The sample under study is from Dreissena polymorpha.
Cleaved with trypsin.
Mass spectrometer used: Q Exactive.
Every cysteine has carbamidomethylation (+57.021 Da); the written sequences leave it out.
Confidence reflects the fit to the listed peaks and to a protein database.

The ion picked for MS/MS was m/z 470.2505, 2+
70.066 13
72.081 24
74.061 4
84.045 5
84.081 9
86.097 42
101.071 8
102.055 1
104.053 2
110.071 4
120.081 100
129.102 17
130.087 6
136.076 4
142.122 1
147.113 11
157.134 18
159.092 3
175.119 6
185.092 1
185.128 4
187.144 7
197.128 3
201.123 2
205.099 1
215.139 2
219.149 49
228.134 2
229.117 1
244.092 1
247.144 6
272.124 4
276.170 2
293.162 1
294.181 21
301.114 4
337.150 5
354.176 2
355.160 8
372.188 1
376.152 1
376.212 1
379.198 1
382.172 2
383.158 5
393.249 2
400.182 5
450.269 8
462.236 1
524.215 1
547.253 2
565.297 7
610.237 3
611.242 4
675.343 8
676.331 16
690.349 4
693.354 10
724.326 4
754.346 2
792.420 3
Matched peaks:
- V immonium, 72.081
- Q-NH3 immonium, 84.045
- K-NH3 immonium, 84.081
- Q immonium, 101.071
- F immonium, 120.081
- y1-H2O, 129.102
- y1-NH3, 130.087
- y1, 147.113
- a2, 219.149
- int VQ, 228.134
- int QD, 244.092
- b2, 247.144
- int DGV, 272.124
- y2-H2O, 276.170
- y2, 294.181
- int QDG, 301.114
- y3, 393.249
- int VQDG, 400.182
- y4, 450.269
- b5, 547.253
- y5, 565.297
- y6-H2O, 675.343
- y6-NH3, 676.331
- y6, 693.354
- y7, 792.420
Candidates:
1) FVQDGVFK: confident
Modified residues: none; Monoisotopic mass: 938.4862 Da; Intensity explained: 66%; Bonds covered: 7 of 7; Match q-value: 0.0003; From protein: 40S ribosomal protein S3 (DPMN_117223, A0A9D4KPG3); Location: 11-18; Organism: Dreissena polymorpha